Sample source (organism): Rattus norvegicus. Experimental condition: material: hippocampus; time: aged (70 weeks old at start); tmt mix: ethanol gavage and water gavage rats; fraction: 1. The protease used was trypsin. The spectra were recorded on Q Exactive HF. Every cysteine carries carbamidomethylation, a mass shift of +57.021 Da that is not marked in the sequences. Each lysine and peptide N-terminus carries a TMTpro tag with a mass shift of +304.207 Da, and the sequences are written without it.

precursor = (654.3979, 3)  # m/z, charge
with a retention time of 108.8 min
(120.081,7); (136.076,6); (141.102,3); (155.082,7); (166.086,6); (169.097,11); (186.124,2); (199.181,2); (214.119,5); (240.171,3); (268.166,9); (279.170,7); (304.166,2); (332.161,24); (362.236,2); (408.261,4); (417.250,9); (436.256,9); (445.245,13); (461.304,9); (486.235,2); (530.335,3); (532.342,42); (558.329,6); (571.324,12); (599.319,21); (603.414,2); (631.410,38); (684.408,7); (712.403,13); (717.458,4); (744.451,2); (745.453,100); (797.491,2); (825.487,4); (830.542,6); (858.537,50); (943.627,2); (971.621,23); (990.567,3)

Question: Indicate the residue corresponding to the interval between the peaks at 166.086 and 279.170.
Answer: Delta = 113.084; match: leucine or isoleucine (L/I) (residue mass 113.084).

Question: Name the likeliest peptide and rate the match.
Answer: GVAVNLIPGLPAYILF (very high)

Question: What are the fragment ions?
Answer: 166.086 (y1), 279.170 (y2), 990.567 (y9), 362.236 (b1), 461.304 (b2), 532.342 (b3), 631.410 (b4), 745.453 (b5), 858.537 (b6), 971.621 (b7), 603.414 (a4), 717.458 (a5), 830.542 (a6), 943.627 (a7), 141.102 (int PA-CO), 155.082 (int PG), 169.097 (int PA), 186.124 (int VN-CO), 214.119 (int VN), 268.166 (int IPG), 332.161 (int PAY), 436.256 (int PGLPA), 445.245 (int LPAY), 558.329 (int PAYIL), 599.319 (int PGLPAY), 120.081 (imm F), 136.076 (imm Y)